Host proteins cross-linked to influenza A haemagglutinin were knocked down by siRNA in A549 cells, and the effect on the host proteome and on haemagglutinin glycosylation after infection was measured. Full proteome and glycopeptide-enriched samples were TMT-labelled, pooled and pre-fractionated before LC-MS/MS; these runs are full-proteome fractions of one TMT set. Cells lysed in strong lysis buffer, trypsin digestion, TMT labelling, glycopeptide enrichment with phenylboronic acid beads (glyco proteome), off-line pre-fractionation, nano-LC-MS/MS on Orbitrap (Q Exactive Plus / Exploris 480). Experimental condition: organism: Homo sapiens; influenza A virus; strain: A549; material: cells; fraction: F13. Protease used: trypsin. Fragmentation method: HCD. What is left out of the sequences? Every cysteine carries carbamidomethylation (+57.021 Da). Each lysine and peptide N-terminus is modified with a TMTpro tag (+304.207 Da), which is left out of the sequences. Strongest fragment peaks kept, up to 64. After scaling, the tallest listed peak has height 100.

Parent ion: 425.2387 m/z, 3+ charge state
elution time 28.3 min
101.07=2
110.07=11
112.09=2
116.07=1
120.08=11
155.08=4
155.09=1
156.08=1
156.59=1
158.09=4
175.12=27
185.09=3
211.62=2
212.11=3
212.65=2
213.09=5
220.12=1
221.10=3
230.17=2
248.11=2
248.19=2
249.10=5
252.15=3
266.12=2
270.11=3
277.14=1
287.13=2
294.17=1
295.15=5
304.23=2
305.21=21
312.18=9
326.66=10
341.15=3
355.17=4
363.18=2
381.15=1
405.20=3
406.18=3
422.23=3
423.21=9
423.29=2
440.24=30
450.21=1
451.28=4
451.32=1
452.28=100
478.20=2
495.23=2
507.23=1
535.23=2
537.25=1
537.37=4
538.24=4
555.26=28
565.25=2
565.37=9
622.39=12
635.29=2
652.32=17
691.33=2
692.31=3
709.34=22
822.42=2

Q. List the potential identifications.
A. FIGPDQHR (near certain, 99%)

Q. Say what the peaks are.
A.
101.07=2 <Imm-Q>
110.07=11 <Imm-H>
112.09=2 <Imm-R-NH3>
116.07=1 <unassigned>
120.08=11 <Imm-F>
155.08=4 <internal GP>
155.09=1 <unassigned>
156.08=1 <unassigned>
156.59=1 <y2 2+>
158.09=4 <y1-NH3>
175.12=27 <y1>
185.09=3 <internal PD-CO>
211.62=2 <unassigned>
212.11=3 <y3-NH3 2+>
212.65=2 <unassigned>
213.09=5 <internal PD>
220.12=1 <unassigned>
221.10=3 <unassigned>
230.17=2 <unassigned>
248.11=2 <unassigned>
248.19=2 <unassigned>
249.10=5 <unassigned>
252.15=3 <unassigned>
266.12=2 <internal QH>
270.11=3 <internal GPD>
277.14=1 <unassigned>
287.13=2 <unassigned>
294.17=1 <y2-H2O>
295.15=5 <y2-NH3>
304.23=2 <unassigned>
305.21=21 <cleaved tag>
312.18=9 <y2>
326.66=10 <y5 2+>
341.15=3 <internal PDQ>
355.17=4 <y6 2+>
363.18=2 <unassigned>
381.15=1 <internal DQH>
405.20=3 <unassigned>
406.18=3 <unassigned>
422.23=3 <y3-H2O>
423.21=9 <y3-NH3>
423.29=2 <unassigned>
440.24=30 <y3>
450.21=1 <unassigned>
451.28=4 <unassigned>
451.32=1 <unassigned>
452.28=100 <b1>
478.20=2 <internal PDQH>
495.23=2 <unassigned>
507.23=1 <unassigned>
535.23=2 <unassigned>
537.25=1 <y4-H2O>
537.37=4 <a2>
538.24=4 <y4-NH3>
555.26=28 <y4>
565.25=2 <unassigned>
565.37=9 <b2>
622.39=12 <b3>
635.29=2 <y5-NH3>
652.32=17 <y5>
691.33=2 <y6-H2O>
692.31=3 <y6-NH3>
709.34=22 <y6>
822.42=2 <y7>